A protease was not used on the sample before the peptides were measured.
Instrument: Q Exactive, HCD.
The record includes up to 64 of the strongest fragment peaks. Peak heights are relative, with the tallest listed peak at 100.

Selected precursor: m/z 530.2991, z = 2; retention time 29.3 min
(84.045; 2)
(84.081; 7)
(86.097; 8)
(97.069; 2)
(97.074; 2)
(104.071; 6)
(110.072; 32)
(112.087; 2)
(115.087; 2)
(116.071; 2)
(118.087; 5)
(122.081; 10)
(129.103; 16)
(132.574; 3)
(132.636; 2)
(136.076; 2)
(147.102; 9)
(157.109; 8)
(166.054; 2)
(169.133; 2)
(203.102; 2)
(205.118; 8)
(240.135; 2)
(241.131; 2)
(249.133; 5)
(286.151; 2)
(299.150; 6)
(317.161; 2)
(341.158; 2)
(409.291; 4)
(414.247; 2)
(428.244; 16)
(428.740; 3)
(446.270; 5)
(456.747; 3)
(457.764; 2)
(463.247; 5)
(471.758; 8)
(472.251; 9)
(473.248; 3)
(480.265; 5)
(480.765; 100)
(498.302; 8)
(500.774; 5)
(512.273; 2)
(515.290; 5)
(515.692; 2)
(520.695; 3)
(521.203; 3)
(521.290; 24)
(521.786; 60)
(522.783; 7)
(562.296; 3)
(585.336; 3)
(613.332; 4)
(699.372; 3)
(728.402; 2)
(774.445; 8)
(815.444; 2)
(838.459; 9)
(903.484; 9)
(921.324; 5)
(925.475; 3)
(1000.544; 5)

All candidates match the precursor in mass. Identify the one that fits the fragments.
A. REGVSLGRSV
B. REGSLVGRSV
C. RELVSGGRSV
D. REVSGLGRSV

Pick C, RELVSGGRSV.

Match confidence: near certain, 99%
Assignments: 84.045 (imm E-H2O) | 86.097 (imm L/I) | 112.087 (imm R-NH3) | 118.087 (y1) | 205.118 (y2) | 286.151 (b2) | 428.244 (b8^2) | 463.247 (b9-NH3^2) | 471.758 (b9^2) | 498.302 (b4) | 521.290 (parent-H2O^2) | 521.786 (parent-NH3^2) | 562.296 (y6) | 585.336 (b5) | 699.372 (b7) | 774.445 (y8) | 838.459 (b8-NH3) | 903.484 (y9) | 925.475 (b9-NH3)